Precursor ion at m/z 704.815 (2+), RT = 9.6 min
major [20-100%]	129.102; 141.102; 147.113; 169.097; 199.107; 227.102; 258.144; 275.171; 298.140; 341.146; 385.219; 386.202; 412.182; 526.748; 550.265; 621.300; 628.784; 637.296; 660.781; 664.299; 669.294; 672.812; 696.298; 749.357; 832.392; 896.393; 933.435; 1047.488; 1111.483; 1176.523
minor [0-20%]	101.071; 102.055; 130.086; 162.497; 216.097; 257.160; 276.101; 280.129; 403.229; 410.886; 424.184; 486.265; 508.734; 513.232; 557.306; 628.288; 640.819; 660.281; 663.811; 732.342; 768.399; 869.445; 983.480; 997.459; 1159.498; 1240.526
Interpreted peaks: 147.113 y1 | 275.171 y2 | 403.229 y3 | 550.265 y4 | 621.300 y5 | 749.357 y6 | 896.393 y7 | 1111.483 y9 | 1240.526 y10 | 669.294 y11^2 | 169.097 b2 | 298.140 b3 | 412.182 b4 | 513.232 b5 | 129.102 y1-18 | 130.086 y1-17 | 257.160 y2-18 | 258.144 y2-17 | 385.219 y3-18 | 386.202 y3-17 | 486.265 y4-64 | 557.306 y5-64 | 832.392 y7-64 | 1047.488 y9-64 | 1176.523 y10-64 | 637.296 y11-64^2 | 660.781 y11-17^2 | 280.129 b3-18 | 141.102 a2 | 672.812 parent-64^2 | 696.298 parent-17^2 | 199.107 internal PE-28 | 216.097 internal NT | 227.102 internal PE | 276.101 internal M[Oxidation]Q | 341.146 internal PEN | 101.071 Imm-Q | 102.055 Imm-E
Best candidate: APENTM[Oxidation]QAM[Oxidation]QQK (near certain)
Chemical formula: C55H93N17O22S2
Calculated mass: 1407.6123 Da
Share of listed intensity explained: 80%
Backbone bonds with an ion: 11 of 11
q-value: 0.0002

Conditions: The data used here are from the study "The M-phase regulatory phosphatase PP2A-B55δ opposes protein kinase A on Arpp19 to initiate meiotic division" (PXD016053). The sample was sourced from Xenopus laevis. Proteins were cut into peptides with trypsin. The data come from Q Exactive Plus.